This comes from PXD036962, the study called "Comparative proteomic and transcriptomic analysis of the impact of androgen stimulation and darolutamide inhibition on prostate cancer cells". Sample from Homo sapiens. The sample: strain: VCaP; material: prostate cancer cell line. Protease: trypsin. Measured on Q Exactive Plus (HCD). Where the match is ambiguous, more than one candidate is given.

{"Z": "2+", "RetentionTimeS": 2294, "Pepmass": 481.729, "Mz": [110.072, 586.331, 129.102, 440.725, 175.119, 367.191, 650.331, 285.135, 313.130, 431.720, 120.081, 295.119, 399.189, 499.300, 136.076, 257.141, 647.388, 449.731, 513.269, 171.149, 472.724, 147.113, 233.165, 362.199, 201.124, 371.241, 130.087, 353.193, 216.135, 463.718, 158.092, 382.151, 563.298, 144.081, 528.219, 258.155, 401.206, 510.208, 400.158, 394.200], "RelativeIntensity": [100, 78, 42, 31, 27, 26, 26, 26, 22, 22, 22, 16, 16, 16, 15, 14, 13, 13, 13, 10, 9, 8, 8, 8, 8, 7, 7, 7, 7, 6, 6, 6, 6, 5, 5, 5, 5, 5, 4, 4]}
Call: (fo)-FHSQLM(ox)R
Est. probability: 90%
Modifications: formylation on the N-terminus and oxidation on M6
Theoretical neutral mass: 961.4440 Da
Backbone bonds with an ion: 5 of 6
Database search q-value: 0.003
Protein match: Signal recognition particle 9 kDa protein (SRP9, P49458)
Residues whose order the peaks leave open: L5-M6
Ions assigned: Imm-H = 110.072, Imm-F = 120.081, y1-NH3+ = 158.092, y1+ = 175.119, y2-CH4SO+ = 258.155, a2+ = 285.135, b2-H2O+ = 295.119, b2+ = 313.130, y6-CH4SO++ = 362.199, y3-CH4SO+ = 371.241, b3-H2O+ = 382.151, y6++ = 394.200, b3+ = 400.158, precursor-CH4SO++ = 449.731, precursor-H2O++ = 472.724, y4-CH4SO+ = 499.300, b4-H2O+ = 510.208, b4+ = 528.219, y4+ = 563.298, y5-CH4SO+ = 586.331, y5+ = 650.331